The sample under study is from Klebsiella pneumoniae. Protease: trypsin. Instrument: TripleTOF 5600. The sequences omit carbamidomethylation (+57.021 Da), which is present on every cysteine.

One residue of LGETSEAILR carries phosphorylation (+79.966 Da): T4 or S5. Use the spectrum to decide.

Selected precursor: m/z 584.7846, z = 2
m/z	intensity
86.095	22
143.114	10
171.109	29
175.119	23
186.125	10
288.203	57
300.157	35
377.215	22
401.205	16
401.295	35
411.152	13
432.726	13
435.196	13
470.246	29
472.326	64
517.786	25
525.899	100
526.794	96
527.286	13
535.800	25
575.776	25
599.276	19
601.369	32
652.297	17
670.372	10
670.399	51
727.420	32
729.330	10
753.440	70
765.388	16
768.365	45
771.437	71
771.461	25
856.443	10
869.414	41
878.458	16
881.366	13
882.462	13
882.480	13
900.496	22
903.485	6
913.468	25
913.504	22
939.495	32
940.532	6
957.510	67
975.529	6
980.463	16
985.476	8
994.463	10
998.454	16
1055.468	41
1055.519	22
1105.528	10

S5 accounts for b4 at 401.205 and y6 at 768.365, which T4 cannot do. The modification resides on S5; written in full, LGETS(+79.97)EAILR.

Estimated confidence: 0.99
Ions assigned:
immonium L/I: 86.095
y1: 175.119
y2: 288.203
b3: 300.157
b4: 401.205
y4: 472.326
p-H3PO4++: 535.800
p-H2O++: 575.776
b6-H3PO4: 599.276
y5: 601.369
y6-H3PO4: 670.399
y6: 768.365
y7-H3PO4: 771.437
y7: 869.414
b8: 881.366
y9-H3PO4: 957.510
b9: 994.463
y8: 998.454
y9: 1055.468